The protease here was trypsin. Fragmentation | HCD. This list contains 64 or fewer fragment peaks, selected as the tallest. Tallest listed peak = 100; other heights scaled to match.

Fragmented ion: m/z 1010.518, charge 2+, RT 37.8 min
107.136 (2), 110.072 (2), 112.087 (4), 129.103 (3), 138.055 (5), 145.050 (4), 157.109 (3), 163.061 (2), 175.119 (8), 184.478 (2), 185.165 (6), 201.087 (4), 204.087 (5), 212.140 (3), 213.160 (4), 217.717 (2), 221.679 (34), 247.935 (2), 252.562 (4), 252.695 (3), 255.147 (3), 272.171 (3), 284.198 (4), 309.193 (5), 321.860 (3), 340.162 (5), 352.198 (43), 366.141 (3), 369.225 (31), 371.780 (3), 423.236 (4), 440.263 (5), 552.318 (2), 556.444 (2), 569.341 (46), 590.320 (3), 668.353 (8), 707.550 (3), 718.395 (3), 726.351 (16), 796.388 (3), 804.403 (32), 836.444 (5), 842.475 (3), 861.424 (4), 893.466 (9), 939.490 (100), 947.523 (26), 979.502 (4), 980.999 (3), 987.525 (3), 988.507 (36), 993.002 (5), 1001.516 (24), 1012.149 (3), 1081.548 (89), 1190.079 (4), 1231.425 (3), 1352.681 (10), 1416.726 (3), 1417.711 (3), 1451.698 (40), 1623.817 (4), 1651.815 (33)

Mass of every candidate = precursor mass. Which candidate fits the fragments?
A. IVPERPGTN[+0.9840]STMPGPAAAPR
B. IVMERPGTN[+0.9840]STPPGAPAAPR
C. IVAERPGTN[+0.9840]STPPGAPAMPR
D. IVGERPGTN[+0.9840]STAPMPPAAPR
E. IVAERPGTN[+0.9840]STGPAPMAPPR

Answer E: IVAERPGTN[+0.9840]STGPAPMAPPR.

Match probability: 99%
Fragment annotation: 175.119: y1; 272.171: y2; 369.225: y3; 440.263: y4; 668.353: y6; 836.444: y8; 893.466: y9; 1081.548: y11; 1451.698: y15; 726.351: y15 2+; 804.403: y16 2+; 213.160: b2; 284.198: b3; 569.341: b5; 939.490: b9; 1352.681: b14; 1651.815: b17; 157.109: y1-H2O; 255.147: y2-NH3; 352.198: y3-NH3; 423.236: y4-NH3; 552.318: b5-NH3; 185.165: a2; 1623.817: a17; 1001.516: prec-H2O 2+; 201.087: internal AE; 112.087: immonium R-NH3